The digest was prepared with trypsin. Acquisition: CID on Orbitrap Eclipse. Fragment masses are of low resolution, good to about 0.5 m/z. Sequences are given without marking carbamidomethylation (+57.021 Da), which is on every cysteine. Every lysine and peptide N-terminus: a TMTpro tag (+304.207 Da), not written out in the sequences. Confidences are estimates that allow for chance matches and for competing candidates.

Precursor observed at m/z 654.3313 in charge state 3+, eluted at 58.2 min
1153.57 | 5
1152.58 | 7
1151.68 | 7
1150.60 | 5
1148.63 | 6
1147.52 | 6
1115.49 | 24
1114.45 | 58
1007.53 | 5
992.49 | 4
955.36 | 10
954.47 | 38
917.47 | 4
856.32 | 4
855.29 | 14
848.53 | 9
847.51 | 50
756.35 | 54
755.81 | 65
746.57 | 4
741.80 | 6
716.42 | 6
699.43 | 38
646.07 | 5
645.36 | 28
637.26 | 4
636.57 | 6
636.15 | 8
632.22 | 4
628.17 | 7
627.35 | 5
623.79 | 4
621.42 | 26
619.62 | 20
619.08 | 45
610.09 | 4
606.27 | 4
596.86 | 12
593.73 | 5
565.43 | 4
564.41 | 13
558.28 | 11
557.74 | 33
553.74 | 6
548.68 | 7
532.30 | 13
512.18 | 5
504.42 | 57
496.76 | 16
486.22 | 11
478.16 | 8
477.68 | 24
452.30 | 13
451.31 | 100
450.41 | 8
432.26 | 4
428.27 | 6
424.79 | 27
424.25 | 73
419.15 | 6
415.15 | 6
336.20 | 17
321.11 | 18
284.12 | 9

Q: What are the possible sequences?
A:
1. CCTEVCPEGIK: 99%

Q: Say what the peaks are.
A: 451.31 y1, 424.25 y5^2, 755.81 b10^2, 1114.45 b6, 504.42 y6^2, 847.51 y5, 699.43 b9^2, 954.47 b5, 557.74 b6^2, 621.42 y3, 1115.49 b6 isotope, 477.68 b5^2, 855.29 b4, 564.41 y2, 452.30 y1 isotope, 955.36 b5 isotope, 848.53 y5 isotope, 548.68 b6-H2O^2, 553.74 y7^2, 1007.53 y6, 565.43 y2 isotope, 856.32 b4 isotope, 606.27 b7^2

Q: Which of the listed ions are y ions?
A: y1, y2, y3, y5, y6 and y7.